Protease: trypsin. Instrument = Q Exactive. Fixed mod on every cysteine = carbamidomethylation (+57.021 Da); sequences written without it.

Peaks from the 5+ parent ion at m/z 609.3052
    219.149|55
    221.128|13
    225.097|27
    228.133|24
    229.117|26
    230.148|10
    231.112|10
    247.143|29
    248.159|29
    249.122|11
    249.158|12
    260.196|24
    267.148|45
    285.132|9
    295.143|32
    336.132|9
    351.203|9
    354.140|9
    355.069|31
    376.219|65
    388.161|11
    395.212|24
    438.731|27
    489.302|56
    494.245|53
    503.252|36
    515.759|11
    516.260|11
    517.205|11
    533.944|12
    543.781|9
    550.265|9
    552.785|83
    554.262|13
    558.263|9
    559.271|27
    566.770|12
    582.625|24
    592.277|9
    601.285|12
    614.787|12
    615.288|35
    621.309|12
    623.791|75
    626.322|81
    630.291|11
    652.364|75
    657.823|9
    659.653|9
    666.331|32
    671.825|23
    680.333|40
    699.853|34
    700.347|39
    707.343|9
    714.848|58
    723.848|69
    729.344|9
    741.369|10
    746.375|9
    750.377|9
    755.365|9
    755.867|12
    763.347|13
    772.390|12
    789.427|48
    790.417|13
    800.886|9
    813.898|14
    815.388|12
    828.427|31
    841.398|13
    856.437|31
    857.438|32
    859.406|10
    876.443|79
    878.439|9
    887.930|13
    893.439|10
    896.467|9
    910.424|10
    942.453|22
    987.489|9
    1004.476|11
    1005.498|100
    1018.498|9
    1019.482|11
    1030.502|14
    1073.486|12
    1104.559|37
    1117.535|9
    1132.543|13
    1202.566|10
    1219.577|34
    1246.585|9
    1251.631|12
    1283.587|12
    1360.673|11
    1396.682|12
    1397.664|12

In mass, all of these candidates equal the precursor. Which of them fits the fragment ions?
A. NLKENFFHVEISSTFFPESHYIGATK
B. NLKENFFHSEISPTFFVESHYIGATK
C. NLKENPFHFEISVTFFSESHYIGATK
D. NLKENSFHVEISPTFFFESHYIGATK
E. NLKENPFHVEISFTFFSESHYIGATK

B. Tally of matched b and y ions: 17 for A, 29 for B, 12 for C, 15 for D and 12 for E.

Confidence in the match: 99%
Peak annotations: y9 (1005.498), y10++ (552.785), y11++ (626.322), y8 (876.443), b10++ (623.791), y6 (652.364), b12++ (723.848), y4 (376.219), b12-H2O++ (714.848), y5 (489.302), internal-FV-CO (219.149), y9-H2O++ (494.245), y7 (789.427), internal-FF-CO (267.148), b11++ (680.333), y10 (1104.559), y9++ (503.252), b10-NH3++ (615.288), y12++ (699.853), internal-FF (295.143), internal-FV (247.143), y2 (248.159), internal-HS (225.097), y8++ (438.731), b9++ (559.271), internal-VE (229.117), b2 (228.133), y7++ (395.212), b11-NH3++ (671.825), b8 (1030.502), b14-H2O++ (813.898), internal-TF-CO (221.128), b15-NH3++ (887.930), y11 (1251.631), y21+++ (815.388), b13++ (772.390), b10-H2O++ (614.787), internal-ESHY (517.205), internal-SHY (388.161), b8++ M+1 (516.260), b8++ (515.759), internal-TF (249.122), internal-TF-H2O (231.112), b7 (893.439), y2-H2O (230.148), y13-H2O++ (741.369), b6-NH3 (729.344), b9 (1117.535), b6 (746.375), y10-H2O++ (543.781), y9-H2O (987.489), internal-FH (285.132), b9-H2O++ (550.265), b10 (1246.585), internal-HSE (354.140), y13++ (750.377), internal-HSE-H2O (336.132)